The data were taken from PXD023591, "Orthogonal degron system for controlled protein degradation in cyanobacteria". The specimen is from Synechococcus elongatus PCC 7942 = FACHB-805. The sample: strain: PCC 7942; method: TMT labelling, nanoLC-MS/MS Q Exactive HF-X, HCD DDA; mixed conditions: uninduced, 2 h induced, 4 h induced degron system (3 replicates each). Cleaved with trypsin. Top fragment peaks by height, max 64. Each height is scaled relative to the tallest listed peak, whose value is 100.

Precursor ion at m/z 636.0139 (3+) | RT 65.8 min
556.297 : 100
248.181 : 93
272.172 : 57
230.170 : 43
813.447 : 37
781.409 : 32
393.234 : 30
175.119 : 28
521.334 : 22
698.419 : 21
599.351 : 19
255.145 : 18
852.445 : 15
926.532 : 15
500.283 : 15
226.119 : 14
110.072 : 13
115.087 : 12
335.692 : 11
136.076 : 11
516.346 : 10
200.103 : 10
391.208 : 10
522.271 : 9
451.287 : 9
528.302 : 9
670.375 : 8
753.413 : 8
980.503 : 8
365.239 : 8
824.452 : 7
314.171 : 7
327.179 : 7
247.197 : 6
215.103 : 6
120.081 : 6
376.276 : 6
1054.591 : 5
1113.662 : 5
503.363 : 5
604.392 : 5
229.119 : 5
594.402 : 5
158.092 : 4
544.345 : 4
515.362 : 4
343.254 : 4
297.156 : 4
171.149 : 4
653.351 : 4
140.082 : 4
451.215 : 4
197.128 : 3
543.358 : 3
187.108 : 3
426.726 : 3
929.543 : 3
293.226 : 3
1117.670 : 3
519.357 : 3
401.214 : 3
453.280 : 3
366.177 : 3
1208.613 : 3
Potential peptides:
* (tmt)-YYPQAQIDVVVEPR - 99%
Theoretical neutral mass: 1905.0199 Da
Precursor error: -0.0 ppm
Explained intensity: 65%
Bonds covered: 13 of 13
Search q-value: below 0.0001
Residues whose order the peaks leave open: none
Peak identities:
imm Y: 136.076
y_1-NH3: 158.092
y_1: 175.119
internal-DV-CO: 187.108
internal-QA: 200.103
internal-DV: 215.103
internal-PQ: 226.119
internal-ID: 229.119
cleaved tag: 230.170
y_2-NH3: 255.145
y_2: 272.172
internal-PQA: 297.156
internal-DVV: 314.171
a_1: 365.239
b_1: 393.234
y_3: 401.214
y_4: 500.283
a_2: 528.302
b_2: 556.297
y_5: 599.351
b_3: 653.351
y_6: 698.419
a_4: 753.413
b_4: 781.409
y_7: 813.447
a_5: 824.452
b_5: 852.445
y_8: 926.532
b_6: 980.503
y_9: 1054.591
b_8: 1208.613